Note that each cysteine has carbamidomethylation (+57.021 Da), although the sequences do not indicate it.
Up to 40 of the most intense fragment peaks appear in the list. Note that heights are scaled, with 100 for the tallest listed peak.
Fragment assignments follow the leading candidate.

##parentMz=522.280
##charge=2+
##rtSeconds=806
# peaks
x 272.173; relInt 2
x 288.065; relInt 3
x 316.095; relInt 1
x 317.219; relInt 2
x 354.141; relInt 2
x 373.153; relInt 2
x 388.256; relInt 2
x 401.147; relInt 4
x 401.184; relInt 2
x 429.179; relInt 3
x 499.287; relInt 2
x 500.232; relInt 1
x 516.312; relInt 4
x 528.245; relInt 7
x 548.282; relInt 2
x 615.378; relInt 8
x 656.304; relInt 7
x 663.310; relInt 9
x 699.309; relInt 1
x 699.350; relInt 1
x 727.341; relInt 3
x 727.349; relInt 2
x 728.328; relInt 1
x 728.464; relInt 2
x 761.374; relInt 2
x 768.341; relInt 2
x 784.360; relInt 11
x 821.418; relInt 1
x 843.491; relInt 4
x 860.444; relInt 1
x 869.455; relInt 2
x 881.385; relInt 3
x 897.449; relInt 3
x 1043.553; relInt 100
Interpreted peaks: {"y3 +GLK": 317.219, "y4 +A": 388.256, "y5 +Q": 516.312, "y6 +V": 615.378, "y7 +I": 728.464, "b3 +M[+15.9949]AD[-18.0106]": 316.095, "b4 +I": 429.179, "b5 +V": 528.245, "b6 +Q": 656.304, "b7 +A": 727.341, "b8 +G": 784.360, "b9 +L": 897.449, "y5-NH3": 499.287, "a4": 401.184, "a7": 699.350, "a9": 869.455, "parent": 1043.553}
Best hit: M[+15.9949]AD[-18.0106]IVQAGLK
Estimated probability: 0.65
Neutral mass: 1042.545 Da

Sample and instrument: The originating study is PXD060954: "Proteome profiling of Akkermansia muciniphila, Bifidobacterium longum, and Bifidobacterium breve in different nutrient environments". Sample origin: Akkermansia muciniphila ATCC BAA-835. Recorded for this sample: strain: ATCC BAA-835; treatment: monoculture; medium: BHI base medium; material: cell pellet; time: 24 h. Proteins were cut into peptides with trypsin. The spectra were recorded on timsTOF Pro.